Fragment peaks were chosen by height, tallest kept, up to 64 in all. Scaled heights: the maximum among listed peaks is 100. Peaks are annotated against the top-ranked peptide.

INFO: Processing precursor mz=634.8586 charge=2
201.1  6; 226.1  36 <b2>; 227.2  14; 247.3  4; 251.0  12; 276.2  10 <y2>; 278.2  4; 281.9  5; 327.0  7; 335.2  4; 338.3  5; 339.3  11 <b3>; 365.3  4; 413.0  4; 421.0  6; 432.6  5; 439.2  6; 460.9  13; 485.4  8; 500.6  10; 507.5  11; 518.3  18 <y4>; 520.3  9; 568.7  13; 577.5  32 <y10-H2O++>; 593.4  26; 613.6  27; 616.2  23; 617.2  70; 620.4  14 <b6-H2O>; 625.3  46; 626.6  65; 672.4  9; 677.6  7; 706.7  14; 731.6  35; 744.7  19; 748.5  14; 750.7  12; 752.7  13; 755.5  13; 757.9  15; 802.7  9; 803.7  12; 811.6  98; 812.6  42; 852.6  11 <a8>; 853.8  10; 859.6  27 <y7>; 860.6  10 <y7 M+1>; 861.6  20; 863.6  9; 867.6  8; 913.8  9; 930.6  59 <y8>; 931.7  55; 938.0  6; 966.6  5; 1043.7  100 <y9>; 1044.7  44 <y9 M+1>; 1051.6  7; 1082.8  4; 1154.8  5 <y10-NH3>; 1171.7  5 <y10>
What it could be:
#1 PQIADIIELEK (firm)
Formula: C57H97N13O19 | Share of listed intensity explained: 31% | Neutral mass: 1267.703 Da | Cleavage: one end was not made by the enzyme

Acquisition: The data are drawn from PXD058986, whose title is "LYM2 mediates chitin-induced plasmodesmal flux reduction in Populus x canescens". This one is from Populus tremula x Populus alba. Sample conditions: strain: INRA 717-1B4; material: leaf; extract: chitin bead affinity pull-down, SDS-PAGE gel slice in-gel tryptic digest. The proteins had been digested by trypsin. Instrument = LTQ Orbitrap Velos. Fragment tolerance: 0.5 m/z.